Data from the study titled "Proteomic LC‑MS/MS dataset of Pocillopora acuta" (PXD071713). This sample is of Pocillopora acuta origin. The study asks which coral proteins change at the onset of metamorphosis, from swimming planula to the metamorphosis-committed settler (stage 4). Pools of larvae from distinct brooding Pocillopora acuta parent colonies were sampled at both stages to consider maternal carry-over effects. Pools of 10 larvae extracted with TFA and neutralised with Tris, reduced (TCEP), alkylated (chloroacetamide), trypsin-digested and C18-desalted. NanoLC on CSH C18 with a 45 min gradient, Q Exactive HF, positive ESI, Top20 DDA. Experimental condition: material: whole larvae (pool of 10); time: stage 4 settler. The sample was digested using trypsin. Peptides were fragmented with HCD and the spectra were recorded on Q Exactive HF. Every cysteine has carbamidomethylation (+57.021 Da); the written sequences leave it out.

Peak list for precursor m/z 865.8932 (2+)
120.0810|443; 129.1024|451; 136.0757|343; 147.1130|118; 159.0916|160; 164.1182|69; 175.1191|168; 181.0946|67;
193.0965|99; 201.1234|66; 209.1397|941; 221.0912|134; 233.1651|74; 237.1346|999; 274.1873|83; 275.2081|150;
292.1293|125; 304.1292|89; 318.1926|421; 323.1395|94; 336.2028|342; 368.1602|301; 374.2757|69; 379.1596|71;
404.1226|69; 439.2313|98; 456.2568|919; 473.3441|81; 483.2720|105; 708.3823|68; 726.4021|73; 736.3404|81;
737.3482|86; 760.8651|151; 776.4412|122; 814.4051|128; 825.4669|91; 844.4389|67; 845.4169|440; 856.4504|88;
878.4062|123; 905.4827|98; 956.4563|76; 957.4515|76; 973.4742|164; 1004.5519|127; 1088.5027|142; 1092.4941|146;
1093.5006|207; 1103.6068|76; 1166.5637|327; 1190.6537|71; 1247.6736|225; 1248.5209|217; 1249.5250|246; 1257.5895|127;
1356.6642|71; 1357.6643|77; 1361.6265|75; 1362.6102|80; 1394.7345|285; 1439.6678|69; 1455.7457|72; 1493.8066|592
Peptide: YQSWPGQSTAYMVGR
Confidence: favoured
Alternative assignments: none
Peaks accounted for:
120.0810|443 [?]; 129.1024|451 [?]; 136.0757|343 [immonium Y]; 147.1130|118 [?]; 159.0916|160 [immonium W]; 164.1182|69 [?]; 175.1191|168 [y1]; 181.0946|67 [?];
193.0965|99 [?]; 201.1234|66 [?]; 209.1397|941 [?]; 221.0912|134 [?]; 233.1651|74 [?]; 237.1346|999 [?]; 274.1873|83 [?]; 275.2081|150 [?];
292.1293|125 [b2]; 304.1292|89 [?]; 318.1926|421 [?]; 323.1395|94 [?]; 336.2028|342 [?]; 368.1602|301 [?]; 374.2757|69 [?]; 379.1596|71 [b3];
404.1226|69 [?]; 439.2313|98 [?]; 456.2568|919 [?]; 473.3441|81 [?]; 483.2720|105 [?]; 708.3823|68 [?]; 726.4021|73 [?]; 736.3404|81 [?];
737.3482|86 [?]; 760.8651|151 [?]; 776.4412|122 [?]; 814.4051|128 [?]; 825.4669|91 [?]; 844.4389|67 [?]; 845.4169|440 [?]; 856.4504|88 [?];
878.4062|123 [?]; 905.4827|98 [?]; 956.4563|76 [?]; 957.4515|76 [?]; 973.4742|164 [?]; 1004.5519|127 [?]; 1088.5027|142 [?]; 1092.4941|146 [?];
1093.5006|207 [?]; 1103.6068|76 [?]; 1166.5637|327 [y11]; 1190.6537|71 [?]; 1247.6736|225 [?]; 1248.5209|217 [?]; 1249.5250|246 [?]; 1257.5895|127 [?];
1356.6642|71 [?]; 1357.6643|77 [?]; 1361.6265|75 [?]; 1362.6102|80 [?]; 1394.7345|285 [?]; 1439.6678|69 [y13]; 1455.7457|72 [?]; 1493.8066|592 [?]
Further peaks fit a co-eluting peptide: HVVFGSVVEGMDVVKK (2+, m/z 865.47): 147.1130 = y1; 237.1346 = b2; 275.2081 = y2; 336.2028 = b3; 374.2757 = y3; 473.3441 = y4; 483.2720 = b4; 825.4669 = b8; 905.4827 = y8; 1103.6068 = y10; 1247.6736 = y12; 1257.5895 = b12; 1356.6642 = b13; 1394.7345 = y13; 1493.8066 = y14